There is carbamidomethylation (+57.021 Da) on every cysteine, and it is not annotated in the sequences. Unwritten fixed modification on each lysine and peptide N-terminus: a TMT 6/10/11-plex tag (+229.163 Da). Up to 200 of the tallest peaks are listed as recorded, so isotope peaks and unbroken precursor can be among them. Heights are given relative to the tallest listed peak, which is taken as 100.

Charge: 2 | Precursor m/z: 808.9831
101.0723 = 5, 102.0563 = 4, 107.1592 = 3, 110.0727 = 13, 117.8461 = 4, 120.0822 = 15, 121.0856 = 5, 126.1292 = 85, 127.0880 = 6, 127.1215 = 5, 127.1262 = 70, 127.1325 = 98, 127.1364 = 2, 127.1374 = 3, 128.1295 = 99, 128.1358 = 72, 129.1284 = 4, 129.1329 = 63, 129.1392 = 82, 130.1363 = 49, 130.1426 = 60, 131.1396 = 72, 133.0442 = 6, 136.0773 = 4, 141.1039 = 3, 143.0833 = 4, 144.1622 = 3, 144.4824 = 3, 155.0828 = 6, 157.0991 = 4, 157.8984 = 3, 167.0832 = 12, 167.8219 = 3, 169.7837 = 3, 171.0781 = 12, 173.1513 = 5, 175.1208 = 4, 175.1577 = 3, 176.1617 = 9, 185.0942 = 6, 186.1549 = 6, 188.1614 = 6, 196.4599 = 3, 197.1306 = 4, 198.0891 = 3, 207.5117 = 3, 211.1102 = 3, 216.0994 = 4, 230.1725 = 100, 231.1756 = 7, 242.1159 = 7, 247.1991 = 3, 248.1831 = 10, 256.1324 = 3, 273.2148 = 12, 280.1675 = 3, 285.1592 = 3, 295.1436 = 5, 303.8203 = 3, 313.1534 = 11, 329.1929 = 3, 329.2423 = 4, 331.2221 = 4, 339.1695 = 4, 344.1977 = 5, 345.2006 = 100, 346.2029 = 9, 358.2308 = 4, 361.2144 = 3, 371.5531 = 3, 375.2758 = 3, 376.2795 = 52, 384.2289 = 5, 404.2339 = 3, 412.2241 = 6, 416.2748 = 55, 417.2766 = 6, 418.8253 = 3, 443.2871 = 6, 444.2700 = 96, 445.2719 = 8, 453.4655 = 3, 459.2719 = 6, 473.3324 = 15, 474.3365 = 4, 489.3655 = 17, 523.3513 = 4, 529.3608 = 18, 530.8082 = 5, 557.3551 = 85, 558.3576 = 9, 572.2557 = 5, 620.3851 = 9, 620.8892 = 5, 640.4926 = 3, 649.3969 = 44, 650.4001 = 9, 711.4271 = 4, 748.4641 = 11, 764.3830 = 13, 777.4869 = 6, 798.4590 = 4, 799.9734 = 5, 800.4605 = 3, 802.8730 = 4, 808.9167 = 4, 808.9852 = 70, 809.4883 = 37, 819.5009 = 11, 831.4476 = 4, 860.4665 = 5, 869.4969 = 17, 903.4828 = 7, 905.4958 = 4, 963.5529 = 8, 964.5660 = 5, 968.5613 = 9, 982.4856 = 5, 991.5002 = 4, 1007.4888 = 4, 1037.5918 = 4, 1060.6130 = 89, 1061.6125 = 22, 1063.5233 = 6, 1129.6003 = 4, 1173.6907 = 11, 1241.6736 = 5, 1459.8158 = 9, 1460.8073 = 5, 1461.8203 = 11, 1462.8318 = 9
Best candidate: DVLPGSAVCLK
Confidence in the match: 99%
Modifications: only the fixed ones | Elemental formula: C66[13C]8H127N15[15N]2O20S | Calculated monoisotopic mass: 1615.9373 Da | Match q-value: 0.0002 | Observed mass: 1615.952 Da | Order not fixed by the main ion series: none
Identified fragments: reporter ion (126.1292) | internal PG-CO (127.0880) | reporter ion (127.1215) | reporter ion (127.1262) | reporter ion (127.1325) | reporter ion (127.1364) | reporter ion (127.1374) | reporter ion (128.1295) | reporter ion (128.1358) | reporter ion (129.1284) | reporter ion (129.1329) | reporter ion (129.1392) | reporter ion (130.1363) | reporter ion (130.1426) | reporter ion (131.1396) | imm. C(cam) (133.0442) | internal PG (155.0828) | internal GSA-H2O (198.0891) | internal GSA (216.0994) | tag ion (230.1725) | tag ion iso1 (231.1756) | internal PGS (242.1159) | internal PGSA (313.1534) | b1 (345.2006) | b1 iso1 (346.2029) | y1 (376.2795) | internal PGSAV (412.2241) | a2 (416.2748) | a2 iso1 (417.2766) | b2 (444.2700) | b2 iso1 (445.2719) | y2 (489.3655) | a3 (529.3608) | y8^2+ (530.8082) | b3 (557.3551) | b3 iso1 (558.3576) | internal PGSAVC (572.2557) | y3 (649.3969) | y3 iso1 (650.4001) | b5 (711.4271) | y4 (748.4641) | b6 (798.4590) | precursor-H2O^2+ (799.9734) | precursor-NH3^2+ (800.4605) | precursor^2+ (808.9852) | precursor^2+ iso1 (809.4883) | y5 (819.5009) | b7 (869.4969) | y7 (963.5529) | b8 (968.5613) | y8 (1060.6130) | y8 iso1 (1061.6125) | y9 (1173.6907) | b10 (1241.6736)

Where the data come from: Skin proteins extracted, FASP trypsin digestion, TMT 10-plex labelling, basic pH reversed-phase stage-tip fractionation into 12 fractions, LC-MS/MS on Q Exactive. Recorded for this sample: organism: Mus musculus; material: skin; treatment: vehicle (propylene glycol, ethanol, water); time: 1 week; fraction: 4. enzyme=trypsin. The fragmentation method was HCD, and the measurements were made on Q Exactive.